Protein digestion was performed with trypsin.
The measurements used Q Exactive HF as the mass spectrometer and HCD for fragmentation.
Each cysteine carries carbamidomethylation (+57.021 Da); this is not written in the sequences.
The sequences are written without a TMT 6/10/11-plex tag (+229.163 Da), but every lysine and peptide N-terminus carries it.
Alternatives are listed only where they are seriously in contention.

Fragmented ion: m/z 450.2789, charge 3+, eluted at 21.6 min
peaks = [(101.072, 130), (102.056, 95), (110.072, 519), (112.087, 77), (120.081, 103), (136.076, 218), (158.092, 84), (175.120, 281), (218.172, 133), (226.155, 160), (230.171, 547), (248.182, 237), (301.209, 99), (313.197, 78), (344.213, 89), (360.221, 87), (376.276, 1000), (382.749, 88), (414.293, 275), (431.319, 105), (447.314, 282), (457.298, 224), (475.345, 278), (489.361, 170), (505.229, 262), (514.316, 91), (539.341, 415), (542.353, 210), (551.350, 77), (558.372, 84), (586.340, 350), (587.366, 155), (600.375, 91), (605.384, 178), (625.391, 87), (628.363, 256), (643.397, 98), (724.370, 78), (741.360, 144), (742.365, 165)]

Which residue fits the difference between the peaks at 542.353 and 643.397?
Gap of 101.044 observed, consistent with residue mass 101.048 for threonine (T).

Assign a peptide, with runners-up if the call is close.
ALQTTGTAK
Reliability: 0.99

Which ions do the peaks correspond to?
376.28 [y1], 230.17 [intact tag], 447.31 [y2], 414.29 [b2], 542.35 [b3], 605.38 [y4], 587.37 [y4-H2O], 101.07 [Q immonium], 301.21 [b1], 643.40 [b4], 625.39 [b4-H2O]